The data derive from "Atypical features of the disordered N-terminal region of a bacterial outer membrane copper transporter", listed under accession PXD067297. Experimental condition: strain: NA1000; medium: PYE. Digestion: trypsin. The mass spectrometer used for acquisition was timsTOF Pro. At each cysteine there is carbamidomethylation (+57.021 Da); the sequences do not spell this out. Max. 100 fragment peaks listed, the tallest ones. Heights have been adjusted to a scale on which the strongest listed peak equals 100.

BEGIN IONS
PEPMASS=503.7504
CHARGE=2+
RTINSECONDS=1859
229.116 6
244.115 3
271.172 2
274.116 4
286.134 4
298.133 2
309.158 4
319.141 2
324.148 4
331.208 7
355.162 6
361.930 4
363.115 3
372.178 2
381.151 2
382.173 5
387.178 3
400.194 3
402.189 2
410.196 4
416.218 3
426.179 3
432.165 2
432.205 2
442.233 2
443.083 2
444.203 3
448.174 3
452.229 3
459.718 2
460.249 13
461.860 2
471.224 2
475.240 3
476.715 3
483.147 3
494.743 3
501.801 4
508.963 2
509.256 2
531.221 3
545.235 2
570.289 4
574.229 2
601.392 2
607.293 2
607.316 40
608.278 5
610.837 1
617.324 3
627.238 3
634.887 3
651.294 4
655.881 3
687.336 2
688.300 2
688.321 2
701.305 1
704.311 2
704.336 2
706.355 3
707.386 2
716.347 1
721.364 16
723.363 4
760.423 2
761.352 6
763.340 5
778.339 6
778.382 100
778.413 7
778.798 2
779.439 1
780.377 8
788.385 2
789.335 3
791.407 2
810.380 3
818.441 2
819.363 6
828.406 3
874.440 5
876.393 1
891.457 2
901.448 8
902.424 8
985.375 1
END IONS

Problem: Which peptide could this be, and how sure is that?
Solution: DLGNFEVGR, 0.99

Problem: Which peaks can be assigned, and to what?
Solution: 229.116 b2; 286.134 b3; 319.141 internal-GNF; 331.208 y3; 382.173 b4-H2O; 442.233 y4-H2O; 460.249 y4; 494.743 p-H2O²⁺; 607.316 y5; 704.336 y6-NH3; 721.364 y6; 761.352 y7-NH3; 778.382 y7; 874.440 y8-NH3; 891.457 y8

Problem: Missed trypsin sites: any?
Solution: The peptide contains none.

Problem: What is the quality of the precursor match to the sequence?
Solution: Expected m/z 503.7513; deviation -1.7 ppm.